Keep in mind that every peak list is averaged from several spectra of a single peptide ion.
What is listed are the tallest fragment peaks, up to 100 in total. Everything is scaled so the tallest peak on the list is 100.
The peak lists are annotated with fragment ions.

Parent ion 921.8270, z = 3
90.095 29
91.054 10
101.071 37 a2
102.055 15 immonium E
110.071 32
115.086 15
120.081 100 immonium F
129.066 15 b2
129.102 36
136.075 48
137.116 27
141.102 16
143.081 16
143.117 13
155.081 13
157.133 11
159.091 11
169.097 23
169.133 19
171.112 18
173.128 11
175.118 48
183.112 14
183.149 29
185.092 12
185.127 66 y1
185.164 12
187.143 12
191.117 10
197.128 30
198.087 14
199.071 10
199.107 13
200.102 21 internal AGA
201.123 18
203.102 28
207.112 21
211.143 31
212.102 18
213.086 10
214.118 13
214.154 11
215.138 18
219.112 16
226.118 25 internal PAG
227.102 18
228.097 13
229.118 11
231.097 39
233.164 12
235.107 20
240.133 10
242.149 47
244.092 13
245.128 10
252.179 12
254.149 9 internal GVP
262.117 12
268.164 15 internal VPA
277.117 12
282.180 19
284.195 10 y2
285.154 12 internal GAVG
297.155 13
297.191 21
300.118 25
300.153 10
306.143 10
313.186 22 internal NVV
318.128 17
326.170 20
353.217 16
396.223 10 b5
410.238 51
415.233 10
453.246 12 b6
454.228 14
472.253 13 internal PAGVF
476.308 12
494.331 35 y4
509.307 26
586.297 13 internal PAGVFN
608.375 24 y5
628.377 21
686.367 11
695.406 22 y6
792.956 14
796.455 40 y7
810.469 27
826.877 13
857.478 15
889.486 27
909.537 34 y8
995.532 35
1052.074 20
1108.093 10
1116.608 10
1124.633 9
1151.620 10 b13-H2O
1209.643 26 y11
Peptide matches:
- AGVPAGVFNVVTGSAGAVGNELTSNPLVR[Label:13C(6)15N(4)], good
Modified residues: a heavy SILAC label on R29 | Molecular formula: C114[13C]6H197N31[15N]4O39 | Calculated monoisotopic mass: 2762.4591 Da | Bonds covered: 11 of 28 | Source protein: Succinate-semialdehyde dehydrogenase [NADP(+)] GabD (gabD, P25526) | Position in protein: 199-227 | Protein's organism: Escherichia coli

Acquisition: Sample origin: Escherichia coli. Fragmented by HCD.